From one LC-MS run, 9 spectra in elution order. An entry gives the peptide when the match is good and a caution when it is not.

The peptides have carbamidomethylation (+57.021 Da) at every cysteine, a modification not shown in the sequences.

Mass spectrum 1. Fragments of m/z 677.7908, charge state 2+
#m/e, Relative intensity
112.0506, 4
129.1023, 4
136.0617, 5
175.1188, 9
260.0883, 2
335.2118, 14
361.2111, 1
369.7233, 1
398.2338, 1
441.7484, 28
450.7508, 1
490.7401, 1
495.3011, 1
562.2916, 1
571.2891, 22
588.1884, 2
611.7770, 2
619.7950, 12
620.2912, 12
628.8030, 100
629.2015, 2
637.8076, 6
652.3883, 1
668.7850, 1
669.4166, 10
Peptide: DGSDSGS[+79.9663]PGAIRR (0.99)
Explained peaks:
m/z 175.1188: y1
m/z 260.0883: b3
m/z 335.2118: y6^2+
m/z 369.7233: y7-98^2+
m/z 398.2338: y8-98^2+
m/z 441.7484: y9-98^2+
m/z 490.7401: y9^2+
m/z 495.3011: int. PGAIR
m/z 571.2891: y12-98^2+
m/z 588.1884: b7-98
m/z 628.8030: precursor-98^2+
m/z 652.3883: y6-17
m/z 668.7850: precursor-18^2+
m/z 669.4166: y6

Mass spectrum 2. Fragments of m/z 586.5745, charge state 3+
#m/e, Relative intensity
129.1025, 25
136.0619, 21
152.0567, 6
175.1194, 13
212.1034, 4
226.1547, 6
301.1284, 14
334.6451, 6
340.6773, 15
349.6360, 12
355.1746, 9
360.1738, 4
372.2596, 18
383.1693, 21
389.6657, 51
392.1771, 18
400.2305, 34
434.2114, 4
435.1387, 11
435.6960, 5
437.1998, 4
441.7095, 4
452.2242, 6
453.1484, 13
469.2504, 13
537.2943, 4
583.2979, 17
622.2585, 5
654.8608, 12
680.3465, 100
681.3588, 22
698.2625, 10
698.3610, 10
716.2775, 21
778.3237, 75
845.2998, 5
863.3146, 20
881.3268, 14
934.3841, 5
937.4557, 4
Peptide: ERS[+79.9663]PPSM[+15.9949]VPNS[+79.9663]PQR (0.99)
Explained peaks:
m/z 175.1194: y1
m/z 212.1034: int. PN
m/z 340.6773: y6-98^2+
m/z 355.1746: b3-98
m/z 389.6657: y6^2+
m/z 392.1771: b7-98^2+
m/z 400.2305: y3
m/z 435.1387: b3-18
m/z 441.7095: b8-98^2+
m/z 452.2242: b4-98
m/z 453.1484: b3
m/z 469.2504: y4-98
m/z 583.2979: y5-98
m/z 680.3465: y6-98
m/z 716.2775: b6-18
m/z 778.3237: y6
m/z 863.3146: b7-18
m/z 881.3268: b7

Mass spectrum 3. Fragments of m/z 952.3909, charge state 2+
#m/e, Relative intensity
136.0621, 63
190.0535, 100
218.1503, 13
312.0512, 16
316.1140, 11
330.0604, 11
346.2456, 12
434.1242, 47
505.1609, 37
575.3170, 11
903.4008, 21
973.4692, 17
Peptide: [+42.0106]-M[+15.9949]EDASQLSNS[+79.9663]QNDKAK (0.45); or [+42.0106]-M[+15.9949]EDASQLS[+79.9663]NSQNDKAK (0.40); or [+42.0106]-M[+15.9949]EDAS[+79.9663]QLSNSQNDKAK (0.05)
Same sequence; the site is what is uncertain.
Explained peaks, assuming the first:
m/z 190.0535: b1
m/z 218.1503: y2
m/z 316.1140: int. EDA
m/z 346.2456: y3
m/z 434.1242: b3
m/z 505.1609: b4
m/z 575.3170: y5
m/z 903.4008: precursor-98^2+
m/z 973.4692: y9-98

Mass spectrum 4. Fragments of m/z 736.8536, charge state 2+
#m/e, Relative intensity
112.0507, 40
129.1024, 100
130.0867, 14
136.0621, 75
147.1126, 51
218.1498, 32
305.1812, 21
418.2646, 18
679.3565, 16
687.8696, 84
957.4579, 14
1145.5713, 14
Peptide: KTLNQS[+79.9663]STDLSAK (0.35); or KTLNQSS[+79.9663]TDLSAK (0.35); or KTLNQSST[+79.9663]DLSAK (0.15); or KT[+79.9663]LNQSSTDLSAK (0.05)
Same sequence; the site is what is uncertain.
Explained peaks, assuming the first:
m/z 129.1024: y1-18
m/z 130.0867: y1-17
m/z 147.1126: y1
m/z 218.1498: y2
m/z 305.1812: y3
m/z 418.2646: y4
m/z 687.8696: precursor-98^2+
m/z 957.4579: b9-98
m/z 1145.5713: y11-98

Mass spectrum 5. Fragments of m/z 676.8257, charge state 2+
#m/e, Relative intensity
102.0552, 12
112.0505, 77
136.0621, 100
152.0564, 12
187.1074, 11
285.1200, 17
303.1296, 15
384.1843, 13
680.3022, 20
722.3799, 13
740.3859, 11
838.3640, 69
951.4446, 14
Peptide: VSNTISAPTS[+79.9663]PAK (0.75); or VSNTISAPT[+79.9663]SPAK (0.10)
Same sequence; the site is what is uncertain.
Explained peaks, assuming the first:
m/z 187.1074: b2
m/z 285.1200: int. SNT-18
m/z 303.1296: int. SNT
m/z 384.1843: b4-18
m/z 680.3022: y6
m/z 740.3859: y8-98
m/z 838.3640: y8
m/z 951.4446: y9

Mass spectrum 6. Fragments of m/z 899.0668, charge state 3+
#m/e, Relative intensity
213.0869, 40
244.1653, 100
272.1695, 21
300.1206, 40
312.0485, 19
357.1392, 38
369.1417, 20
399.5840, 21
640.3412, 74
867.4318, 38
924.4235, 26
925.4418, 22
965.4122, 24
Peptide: [+42.0106]-STSGSGGGNTPDLSKENVASS[+79.9663]PNANPK (0.45); or [+42.0106]-STSGSGGGNTPDLSKENVAS[+79.9663]SPNANPK (0.15)
Same sequence; the site is what is uncertain.
Explained peaks, assuming the first:
m/z 213.0869: b2-18
m/z 244.1653: y2
m/z 300.1206: b3-18
m/z 357.1392: b4-18
m/z 640.3412: y6
m/z 867.4318: y9-98
m/z 924.4235: y17^2+
m/z 965.4122: y9

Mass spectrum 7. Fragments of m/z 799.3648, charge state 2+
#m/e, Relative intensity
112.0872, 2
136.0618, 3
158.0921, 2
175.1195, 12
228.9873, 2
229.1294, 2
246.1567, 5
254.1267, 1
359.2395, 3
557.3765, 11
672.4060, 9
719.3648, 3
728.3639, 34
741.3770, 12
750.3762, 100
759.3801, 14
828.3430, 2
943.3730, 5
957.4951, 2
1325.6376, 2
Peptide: [+42.0106]-TNRETS[+79.9663]DDVVIAR (0.55); or [+42.0106]-TNRET[+79.9663]SDDVVIAR (0.35); or [+42.0106]-T[+79.9663]NRETSDDVVIAR (0.10)
Same sequence; the site is what is uncertain.
Explained peaks, assuming the first:
m/z 112.0872: Imm-R-17
m/z 158.0921: y1-17
m/z 175.1195: y1
m/z 229.1294: y2-17
m/z 246.1567: y2
m/z 359.2395: y3
m/z 557.3765: y5
m/z 672.4060: y6
m/z 750.3762: precursor-98^2+
m/z 828.3430: b7-98
m/z 943.3730: b8-98
m/z 957.4951: y9-98
m/z 1325.6376: b12-98

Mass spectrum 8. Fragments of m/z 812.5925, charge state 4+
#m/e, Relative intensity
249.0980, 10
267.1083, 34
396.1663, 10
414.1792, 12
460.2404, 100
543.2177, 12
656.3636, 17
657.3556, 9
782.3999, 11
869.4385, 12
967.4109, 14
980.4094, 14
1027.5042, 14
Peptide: EHFEPEDDHSHVVGSQEYSASGS[+79.9663]PVPSEK (0.85)
Explained peaks:
m/z 249.0980: b2-18
m/z 267.1083: b2
m/z 396.1663: b3-18
m/z 414.1792: b3
m/z 460.2404: y4
m/z 543.2177: b4
m/z 656.3636: y6
m/z 782.3999: y8-98
m/z 869.4385: y9-98
m/z 967.4109: y9
m/z 980.4094: b17^2+
m/z 1027.5042: y11-98

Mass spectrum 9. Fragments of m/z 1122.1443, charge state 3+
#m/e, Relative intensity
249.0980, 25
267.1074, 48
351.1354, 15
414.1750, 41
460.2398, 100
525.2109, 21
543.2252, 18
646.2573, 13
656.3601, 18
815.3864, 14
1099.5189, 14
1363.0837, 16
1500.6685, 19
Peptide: EHFEPEDDHSPVVQTQEYSASES[+79.9663]PVPSEK (0.55); or EHFEPEDDHSPVVQTQEYSAS[+79.9663]ESPVPSEK (0.15); or EHFEPEDDHSPVVQTQEYS[+79.9663]ASESPVPSEK (0.10); or EHFEPEDDHS[+79.9663]PVVQTQEYSASESPVPSEK (0.05)
Same sequence; the site is what is uncertain.
Explained peaks, assuming the first:
m/z 249.0980: b2-18
m/z 267.1074: b2
m/z 414.1750: b3
m/z 460.2398: y4
m/z 525.2109: b4-18
m/z 543.2252: b4
m/z 656.3601: y6
m/z 1099.5189: y11-98
m/z 1363.0837: y24^2+
m/z 1500.6685: b13-18

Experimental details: Source organism: Caenorhabditis elegans. The study asks how C. elegans encodes a learned salt concentration, and seeks neuronal targets of the kinase PKC-1. Neuron-specific proteins were biotinylated by pan-neuronal TurboID and enriched with streptavidin. Total and phosphopeptide profiles were then compared between pkc-1 loss-of-function mutants and worms expressing gain-of-function pkc-1 pan-neuronally, in triplicate. Sample details: material: whole animals, neuronal proteins labelled by TurboID; genotype: pkc-1(nj3) loss of function; pan-neuronal TurboID; time: young adult; extract: streptavidin-enriched proteins, phosphopeptides. For digestion, trypsin was used. The fragmentation method was HCD, and the measurements were made on Q Exactive HF.